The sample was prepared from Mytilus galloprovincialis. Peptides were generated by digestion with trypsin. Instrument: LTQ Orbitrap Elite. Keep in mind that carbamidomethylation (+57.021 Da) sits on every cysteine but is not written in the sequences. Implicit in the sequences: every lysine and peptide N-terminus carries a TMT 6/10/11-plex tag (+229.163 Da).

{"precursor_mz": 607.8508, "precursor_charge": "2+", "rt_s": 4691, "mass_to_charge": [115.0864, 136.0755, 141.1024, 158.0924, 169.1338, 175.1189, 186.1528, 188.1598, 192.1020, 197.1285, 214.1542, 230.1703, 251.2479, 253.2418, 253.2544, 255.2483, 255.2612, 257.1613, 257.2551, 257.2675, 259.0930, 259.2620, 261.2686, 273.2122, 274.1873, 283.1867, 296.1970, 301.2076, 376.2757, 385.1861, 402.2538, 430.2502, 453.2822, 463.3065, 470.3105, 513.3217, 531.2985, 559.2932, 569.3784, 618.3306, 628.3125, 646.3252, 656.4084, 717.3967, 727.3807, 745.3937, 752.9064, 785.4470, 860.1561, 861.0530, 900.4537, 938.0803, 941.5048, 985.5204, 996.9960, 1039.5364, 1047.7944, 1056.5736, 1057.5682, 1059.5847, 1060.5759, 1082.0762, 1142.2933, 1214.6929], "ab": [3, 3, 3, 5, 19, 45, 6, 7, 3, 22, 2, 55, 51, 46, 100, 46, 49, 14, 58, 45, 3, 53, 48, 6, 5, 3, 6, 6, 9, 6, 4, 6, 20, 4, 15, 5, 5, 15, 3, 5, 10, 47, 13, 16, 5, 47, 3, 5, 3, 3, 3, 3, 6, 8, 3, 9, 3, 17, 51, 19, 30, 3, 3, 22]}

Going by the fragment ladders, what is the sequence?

Since the precursor at m/z 607.8508 has charge 2+, its neutral mass is 1213.687 Da.

y ladder, read from the C-terminal end, beginning with water plus a proton (19.018):
y1 175.1189: +156.1011 = R
y2 274.1873: +99.0684 = V
y4 470.3105: +196.1232 = possibly P + V
y5 569.3784: +99.0679 = V
y6 656.4084: +87.0300 = S
y7 785.4470: +129.0386 = E
How far from the last y ion to MH+? 429.25 = possibly A + E, after taking off the terminal +229.16

b series | from N-terminus | start H+ (1.007):
b1 301.2076: +300.2003 = A with the terminal +229.16
b2 430.2502: +129.0426 = E
b3 559.2932: +129.0430 = E
b4 646.3252: +87.0320 = S
b5 745.3937: +99.0685 = V

What the steps support is AEESV[gap 196.1232]VR; they leave the rest open.

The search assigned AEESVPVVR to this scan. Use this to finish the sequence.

- PV: calculated 196.121, observed 196.1232
Its calculated mass is 1213.687 Da, and the precursor gives 1213.687.

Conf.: 0.99
Marked peaks:
y1	175.12
y2	274.19
y4	470.31
y5	569.38
y6	656.41
y7	785.45
b1	301.21
b2	430.25
b3	559.29
b4	646.33
b5	745.39
y1-NH3	158.09
y2-NH3	257.16
y4-NH3	453.28
b4-H2O	628.31
b5-H2O	727.38
a1	273.21
a2	402.25
a3	531.30
a4	618.33
a5	717.40
p	1214.69
int VPV	296.20
tag ion	230.17